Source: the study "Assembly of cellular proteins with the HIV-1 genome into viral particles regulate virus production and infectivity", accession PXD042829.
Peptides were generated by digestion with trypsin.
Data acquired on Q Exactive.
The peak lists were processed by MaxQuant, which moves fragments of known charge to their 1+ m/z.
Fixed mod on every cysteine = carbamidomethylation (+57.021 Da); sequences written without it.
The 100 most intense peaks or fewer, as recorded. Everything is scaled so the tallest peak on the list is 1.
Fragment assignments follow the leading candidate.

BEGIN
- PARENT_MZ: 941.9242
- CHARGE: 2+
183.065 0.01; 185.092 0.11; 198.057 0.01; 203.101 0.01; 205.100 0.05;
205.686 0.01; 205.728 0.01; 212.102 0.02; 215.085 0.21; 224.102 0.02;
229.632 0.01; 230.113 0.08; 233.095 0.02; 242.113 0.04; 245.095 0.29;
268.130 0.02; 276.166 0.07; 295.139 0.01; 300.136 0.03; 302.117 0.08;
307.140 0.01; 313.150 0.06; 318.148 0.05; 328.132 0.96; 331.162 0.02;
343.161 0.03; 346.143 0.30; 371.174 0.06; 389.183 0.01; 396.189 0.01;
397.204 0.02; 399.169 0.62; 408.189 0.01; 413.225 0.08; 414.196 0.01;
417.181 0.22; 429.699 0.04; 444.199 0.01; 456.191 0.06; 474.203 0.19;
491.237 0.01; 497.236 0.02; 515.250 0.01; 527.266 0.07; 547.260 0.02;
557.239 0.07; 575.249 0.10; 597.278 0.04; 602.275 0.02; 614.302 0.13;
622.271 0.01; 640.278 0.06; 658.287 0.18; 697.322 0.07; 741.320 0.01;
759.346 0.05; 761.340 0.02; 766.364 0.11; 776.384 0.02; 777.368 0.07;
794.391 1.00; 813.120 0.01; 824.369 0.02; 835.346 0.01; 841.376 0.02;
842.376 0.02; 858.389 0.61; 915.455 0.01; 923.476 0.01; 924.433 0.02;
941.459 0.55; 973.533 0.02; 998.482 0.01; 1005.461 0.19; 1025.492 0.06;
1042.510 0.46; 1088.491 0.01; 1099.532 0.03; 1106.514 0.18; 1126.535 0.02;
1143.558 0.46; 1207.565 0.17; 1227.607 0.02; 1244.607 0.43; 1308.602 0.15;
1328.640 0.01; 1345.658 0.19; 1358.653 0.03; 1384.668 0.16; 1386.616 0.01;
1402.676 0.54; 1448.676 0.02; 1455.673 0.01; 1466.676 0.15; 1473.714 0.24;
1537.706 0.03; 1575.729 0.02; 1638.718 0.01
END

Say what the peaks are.
y2 at 276.166; y3 at 413.225; y4 at 527.266; y5 at 614.302; y6 at 761.340; y7 at 858.389; y8 at 1005.461; y9 at 1106.514; y10 at 1207.565; y11 at 1308.602; y13 at 1466.676; y14 at 1537.706; b2 at 245.095; b3 at 346.143; b4 at 417.181; b5 at 474.203; b6 at 575.249; y5-NH3 at 597.278; y7-CH4SO at 794.391; y7-NH3 at 841.376; y8-CH4SO at 941.459; y9-CH4SO at 1042.510; y9-H2O at 1088.491; y10-CH4SO at 1143.558; y11-CH4SO at 1244.607; y12-CH4SO at 1345.658; y13-CH4SO at 1402.676; y13-H2O at 1448.676; y14-CH4SO at 1473.714; b3-H2O at 328.132; b4-H2O at 399.169; b5-H2O at 456.191; b6-H2O at 557.239; b7-H2O at 658.287; b8-H2O at 759.346; a3 at 318.148; a4 at 389.183; int TT-H2O at 185.092; int TT at 203.101; int MT-CO at 205.100; int TAG-H2O at 212.102; int MT-H2O at 215.085; int TAG at 230.113; int MT at 233.095; int TAGT at 331.162

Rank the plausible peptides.
  (ac)-AMTAGTTTTFPM(ox)SNHTR [very strong]

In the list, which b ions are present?
b2, b3, b4, b5 and b6.